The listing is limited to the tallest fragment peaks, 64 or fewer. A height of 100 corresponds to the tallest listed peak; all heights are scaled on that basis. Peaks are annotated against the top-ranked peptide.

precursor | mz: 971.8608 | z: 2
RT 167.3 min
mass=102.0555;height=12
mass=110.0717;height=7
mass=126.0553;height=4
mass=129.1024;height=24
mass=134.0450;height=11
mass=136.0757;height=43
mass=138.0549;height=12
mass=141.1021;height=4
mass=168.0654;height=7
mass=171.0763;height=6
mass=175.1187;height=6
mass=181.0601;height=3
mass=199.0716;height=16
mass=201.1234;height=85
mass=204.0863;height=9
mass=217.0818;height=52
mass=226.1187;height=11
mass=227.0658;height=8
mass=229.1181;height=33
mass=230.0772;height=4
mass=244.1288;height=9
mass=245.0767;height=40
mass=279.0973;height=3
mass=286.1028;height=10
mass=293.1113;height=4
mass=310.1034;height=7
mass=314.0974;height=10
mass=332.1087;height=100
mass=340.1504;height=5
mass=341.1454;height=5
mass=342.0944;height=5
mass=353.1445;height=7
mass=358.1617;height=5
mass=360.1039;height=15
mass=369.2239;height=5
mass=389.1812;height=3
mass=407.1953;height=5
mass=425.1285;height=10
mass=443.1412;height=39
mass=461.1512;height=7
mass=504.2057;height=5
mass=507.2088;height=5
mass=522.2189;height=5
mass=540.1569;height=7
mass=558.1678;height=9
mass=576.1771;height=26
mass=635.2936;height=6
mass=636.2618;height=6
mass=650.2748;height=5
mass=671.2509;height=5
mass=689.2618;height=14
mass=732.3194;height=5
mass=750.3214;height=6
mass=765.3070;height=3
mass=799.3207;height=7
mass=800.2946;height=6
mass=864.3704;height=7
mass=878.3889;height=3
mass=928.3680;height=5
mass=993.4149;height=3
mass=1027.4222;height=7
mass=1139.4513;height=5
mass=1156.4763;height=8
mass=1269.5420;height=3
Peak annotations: y(1) at 134.0450, b(2) at 229.1181, b(4) at 507.2088, b(5) at 635.2936, b(6) at 750.3214, b(7) at 864.3704, b(8) at 1027.4222, b(9) at 1156.4763, b(10) at 1269.5420, y(2)-H3PO4 at 217.0818, y(3)-H3PO4 at 332.1087, y(4)-H3PO4 at 461.1512, y(5)-H3PO4 at 576.1771, y(6)-H3PO4 at 689.2618, b(6)-H2O at 732.3194, b(9)-NH3 at 1139.4513, a(2) at 201.1234, internal DE-H2O at 227.0658, internal DN at 230.0772, internal DK at 244.1288, internal DE at 245.0767, internal YD at 279.0973, internal YE at 293.1113, internal ELD-H2O at 340.1504, internal DED-H2O at 342.0944, internal ELD at 358.1617, internal DED at 360.1039, internal YDKD at 522.2189, imm. E at 102.0555, imm. Y at 136.0757
Best hit: DIYDKDNYELDEDT[+79.9663]D
Est. probability: 0.99
Chemical formula: C78H112N17O39P
Calculated monoisotopic mass: 1941.7041 Da
Mass error: +1.5 ppm
Share of listed intensity explained: 66%
Source protein: Zinc finger MYM-type protein 2 (ZMYM2, Q9UBW7)
Protein positions: 1363-1377
Protein's organism: Homo sapiens
Residues the ladder does not order: D1-I2, Y3-D4, D11-T14

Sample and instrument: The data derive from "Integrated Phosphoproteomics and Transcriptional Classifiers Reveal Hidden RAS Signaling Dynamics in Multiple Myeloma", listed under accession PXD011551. The sample derives from Homo sapiens. Sample conditions: health: multiple myeloma; strain: AMO-1; extract: phosphopeptide enrichment (Fe3+-IMAC). Proteins were digested with trypsin. The mass spectrometer used was Q Exactive Plus, with HCD as the fragmentation method.